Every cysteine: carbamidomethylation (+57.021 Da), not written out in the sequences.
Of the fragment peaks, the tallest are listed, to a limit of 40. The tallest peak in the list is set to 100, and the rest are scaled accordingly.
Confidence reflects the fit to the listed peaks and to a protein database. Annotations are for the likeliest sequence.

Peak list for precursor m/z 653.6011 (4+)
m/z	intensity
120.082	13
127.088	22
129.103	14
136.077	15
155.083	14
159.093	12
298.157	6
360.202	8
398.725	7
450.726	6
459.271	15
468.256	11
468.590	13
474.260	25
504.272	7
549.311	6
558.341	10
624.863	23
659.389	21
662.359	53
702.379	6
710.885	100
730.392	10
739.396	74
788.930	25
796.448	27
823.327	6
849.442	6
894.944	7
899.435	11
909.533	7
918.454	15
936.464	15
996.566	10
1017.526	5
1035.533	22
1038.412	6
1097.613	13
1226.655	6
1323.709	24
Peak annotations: 360.20: y3 | 459.27: y4 | 558.34: y5 | 659.39: y6 | 796.45: y7 | 398.73: y7 2+ | 909.53: y8 | 996.57: y9 | 1097.61: y10 | 549.31: y10 2+ | 1226.66: y11 | 1323.71: y12 | 662.36: y12 2+ | 710.89: y13 2+ | 474.26: y13 3+ | 739.40: y14 2+ | 788.93: y15 2+ | 936.46: b8 | 1035.53: b9 | 702.38: y13-NH3 2+ | 730.39: y14-H2O 2+ | 298.16: b2-NH3 | 918.45: b8-H2O | 1017.53: b9-H2O | 127.09: internal GP-CO | 155.08: internal GP | 120.08: immonium F | 159.09: immonium W
Assignment: WKVFNSSSVVGPPETSLHTVVQGR
P(correct): 98%
Modifications: none; Calculated mass: 2610.3554 Da; Mass error: +7.6 ppm; Matched intensity: 82%; Bonds covered: 14 of 23; Organism: Homo sapiens; Measured neutral mass: 2610.375 Da

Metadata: Species: Homo sapiens. enzyme=trypsin. The method of fragmentation was HCD.